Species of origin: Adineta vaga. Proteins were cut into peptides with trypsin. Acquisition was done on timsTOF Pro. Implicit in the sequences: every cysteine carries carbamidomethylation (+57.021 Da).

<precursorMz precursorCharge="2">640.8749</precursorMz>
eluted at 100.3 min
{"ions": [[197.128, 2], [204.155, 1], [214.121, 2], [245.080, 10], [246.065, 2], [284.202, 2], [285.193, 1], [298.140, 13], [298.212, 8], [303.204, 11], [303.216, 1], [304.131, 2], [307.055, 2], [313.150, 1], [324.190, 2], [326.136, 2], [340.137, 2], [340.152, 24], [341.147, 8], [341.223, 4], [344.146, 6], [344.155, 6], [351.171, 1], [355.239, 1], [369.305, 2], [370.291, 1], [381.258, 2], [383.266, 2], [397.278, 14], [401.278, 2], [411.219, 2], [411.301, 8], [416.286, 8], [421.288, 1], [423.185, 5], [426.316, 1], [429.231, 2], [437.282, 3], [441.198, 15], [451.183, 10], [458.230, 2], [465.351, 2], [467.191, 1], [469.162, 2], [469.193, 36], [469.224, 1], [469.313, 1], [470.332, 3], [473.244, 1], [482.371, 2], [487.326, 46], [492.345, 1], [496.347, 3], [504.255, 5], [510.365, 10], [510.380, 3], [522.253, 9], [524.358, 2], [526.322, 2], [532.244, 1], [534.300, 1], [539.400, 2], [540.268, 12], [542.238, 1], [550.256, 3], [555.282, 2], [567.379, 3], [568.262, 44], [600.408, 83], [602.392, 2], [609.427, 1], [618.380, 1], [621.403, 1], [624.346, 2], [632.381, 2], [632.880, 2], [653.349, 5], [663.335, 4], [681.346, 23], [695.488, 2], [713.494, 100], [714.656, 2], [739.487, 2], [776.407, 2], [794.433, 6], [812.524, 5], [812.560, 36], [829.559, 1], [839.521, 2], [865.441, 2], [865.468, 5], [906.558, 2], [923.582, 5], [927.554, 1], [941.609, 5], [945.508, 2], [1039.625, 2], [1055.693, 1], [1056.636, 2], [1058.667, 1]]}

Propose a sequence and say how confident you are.
1. (pyro)-QLDEVIIALVGK (almost certain)

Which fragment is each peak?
{"303.204": "y3+", "416.286": "y4+", "487.326": "y5+", "600.408": "y6+", "713.494": "y7+", "812.560": "y8+", "941.609": "y9+", "1056.636": "y10+", "340.152": "b3+", "469.193": "b4+", "568.262": "b5+", "681.346": "b6+", "794.433": "b7+", "865.468": "b8+", "285.193": "y3-H2O+", "923.582": "y9-H2O+", "451.183": "b4-H2O+", "550.256": "b5-H2O+", "663.335": "b6-H2O+", "197.128": "a2+", "441.198": "a4+", "540.268": "a5+", "653.349": "a6+", "298.212": "internal-IIA", "326.136": "internal-DEV-H2O", "344.146": "internal-DEV", "411.301": "internal-IIAL"}

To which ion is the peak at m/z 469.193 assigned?
That peak, m/z 469.193, is b4+: the first 4 residues (QLDE), charge 1+.

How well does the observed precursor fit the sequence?
m/z (calc) = 640.8767; error = -2.7 ppm.